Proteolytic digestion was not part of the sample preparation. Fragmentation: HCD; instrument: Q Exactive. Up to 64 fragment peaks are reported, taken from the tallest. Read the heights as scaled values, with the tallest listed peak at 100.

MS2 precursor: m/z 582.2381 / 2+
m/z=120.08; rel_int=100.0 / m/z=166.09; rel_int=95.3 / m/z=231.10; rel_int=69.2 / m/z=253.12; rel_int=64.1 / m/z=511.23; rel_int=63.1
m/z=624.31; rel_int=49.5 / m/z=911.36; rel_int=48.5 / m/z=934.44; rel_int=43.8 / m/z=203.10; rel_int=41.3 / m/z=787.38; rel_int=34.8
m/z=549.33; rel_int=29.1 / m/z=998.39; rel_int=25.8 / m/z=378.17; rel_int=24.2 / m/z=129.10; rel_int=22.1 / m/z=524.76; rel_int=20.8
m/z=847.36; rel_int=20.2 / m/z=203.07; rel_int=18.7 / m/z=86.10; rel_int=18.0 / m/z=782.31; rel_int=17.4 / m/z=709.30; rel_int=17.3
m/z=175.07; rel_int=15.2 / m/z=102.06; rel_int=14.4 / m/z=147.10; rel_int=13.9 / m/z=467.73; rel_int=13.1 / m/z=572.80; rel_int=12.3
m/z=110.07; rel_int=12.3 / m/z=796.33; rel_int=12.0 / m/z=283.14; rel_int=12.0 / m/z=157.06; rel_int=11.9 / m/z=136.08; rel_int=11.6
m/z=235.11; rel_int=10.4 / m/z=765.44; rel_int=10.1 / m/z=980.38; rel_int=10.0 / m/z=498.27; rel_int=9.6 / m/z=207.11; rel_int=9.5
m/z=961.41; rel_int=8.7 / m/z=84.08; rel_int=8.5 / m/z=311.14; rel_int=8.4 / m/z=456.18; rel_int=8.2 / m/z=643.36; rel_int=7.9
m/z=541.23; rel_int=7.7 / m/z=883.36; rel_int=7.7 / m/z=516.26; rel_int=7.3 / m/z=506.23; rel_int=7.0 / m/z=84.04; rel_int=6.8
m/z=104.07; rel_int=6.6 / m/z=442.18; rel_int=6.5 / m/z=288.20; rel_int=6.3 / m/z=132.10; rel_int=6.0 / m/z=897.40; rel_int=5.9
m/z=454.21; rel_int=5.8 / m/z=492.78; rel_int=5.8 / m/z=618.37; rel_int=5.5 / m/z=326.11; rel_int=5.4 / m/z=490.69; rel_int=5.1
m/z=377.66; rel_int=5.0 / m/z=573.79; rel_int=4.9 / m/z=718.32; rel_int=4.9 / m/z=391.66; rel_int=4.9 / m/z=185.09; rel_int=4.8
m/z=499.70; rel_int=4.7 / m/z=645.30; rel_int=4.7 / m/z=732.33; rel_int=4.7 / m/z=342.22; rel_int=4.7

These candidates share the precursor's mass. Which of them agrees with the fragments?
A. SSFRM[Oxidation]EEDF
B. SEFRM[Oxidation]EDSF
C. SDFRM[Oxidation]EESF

C
Matched b and y fragment ions: 7 for A, 7 for B and 11 for C.

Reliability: near certain
Labelled peaks:
166.09 → y1
253.12 → y2
961.41 → y7
203.07 → b2
506.23 → b4
782.31 → b6
391.66 → b6²⁺
911.36 → b7
456.18 → b7²⁺
998.39 → b8
499.70 → b8²⁺
235.11 → y2-H2O
796.33 → y6-H2O
718.32 → b6-CH4SO
847.36 → b7-CH4SO
980.38 → b8-H2O
490.69 → b8-H2O²⁺
175.07 → a2
883.36 → a7
84.04 → imm. E-H2O
102.06 → imm. E
120.08 → imm. F